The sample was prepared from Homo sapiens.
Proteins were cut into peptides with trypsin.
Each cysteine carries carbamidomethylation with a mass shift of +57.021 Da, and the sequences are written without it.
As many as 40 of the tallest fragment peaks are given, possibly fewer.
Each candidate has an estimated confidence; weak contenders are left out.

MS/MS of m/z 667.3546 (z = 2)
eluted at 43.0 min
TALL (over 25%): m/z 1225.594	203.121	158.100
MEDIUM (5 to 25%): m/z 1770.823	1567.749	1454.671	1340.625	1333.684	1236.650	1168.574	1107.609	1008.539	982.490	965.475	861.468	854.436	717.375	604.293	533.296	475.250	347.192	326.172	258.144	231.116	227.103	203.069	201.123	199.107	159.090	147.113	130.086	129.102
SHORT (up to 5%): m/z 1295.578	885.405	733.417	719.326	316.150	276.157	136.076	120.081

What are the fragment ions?
m/z 227.103: b(2)
m/z 129.102: y(1)-H2O
m/z 147.113: y(1)
m/z 1008.539: y(9)
m/z 1107.609: y(10)
m/z 199.107: a(2)
m/z 130.086: y(1)-NH3
m/z 326.172: b(3)
m/z 861.468: y(8)
m/z 533.296: y(5)
m/z 1236.650: y(11)
m/z 733.417: y(7)
m/z 316.150: internal VSE
m/z 120.081: Imm-F

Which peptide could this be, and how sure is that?
PEVFQTVSEGLK
Posterior probability: 99%

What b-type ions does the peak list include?
b2 and b3.

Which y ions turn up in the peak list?
y1, y5, y7, y8, y9, y10 and y11.